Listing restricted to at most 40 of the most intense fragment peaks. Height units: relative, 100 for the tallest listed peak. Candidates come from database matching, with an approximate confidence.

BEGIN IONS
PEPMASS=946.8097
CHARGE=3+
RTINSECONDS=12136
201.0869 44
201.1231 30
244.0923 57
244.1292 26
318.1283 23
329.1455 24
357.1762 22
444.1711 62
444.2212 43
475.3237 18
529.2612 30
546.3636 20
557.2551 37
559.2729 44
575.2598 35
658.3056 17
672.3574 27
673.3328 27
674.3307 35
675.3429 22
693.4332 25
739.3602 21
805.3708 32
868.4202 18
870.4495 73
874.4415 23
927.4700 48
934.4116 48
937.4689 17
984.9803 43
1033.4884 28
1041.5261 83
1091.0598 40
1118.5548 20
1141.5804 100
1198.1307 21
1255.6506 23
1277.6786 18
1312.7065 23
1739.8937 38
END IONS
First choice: AEQDITVLDNPSNEEETFLFASIKK, probability 99%
Modified residues: none
Formula: C125H196N30O45
Backbone bonds with an ion: 13 of 24
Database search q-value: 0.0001
What each peak is: b2 = 201.0869, int. TV = 201.1231, int. QD = 244.0923, b3 = 329.1455, int. QDI = 357.1762, b4 = 444.1711, y4 = 475.3237, a5 = 529.2612, y5 = 546.3636, b5 = 557.2551, b6 = 658.3056, y6 = 693.4332, b7-18 = 739.3602, b8 = 870.4495, y16^2 = 927.4700, y17^2 = 984.9803, y18^2 = 1041.5261, y19^2 = 1091.0598, y20^2 = 1141.5804, y21^2 = 1198.1307, y22^2 = 1255.6506, y11 = 1312.7065, y15 = 1739.8937

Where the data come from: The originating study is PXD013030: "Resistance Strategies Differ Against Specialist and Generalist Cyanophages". Sample conditions: organism: Synechococcus; treatment: cyanophage infection. The protease here was trypsin. The mass spectrometer used was Q Exactive, with HCD as the fragmentation method.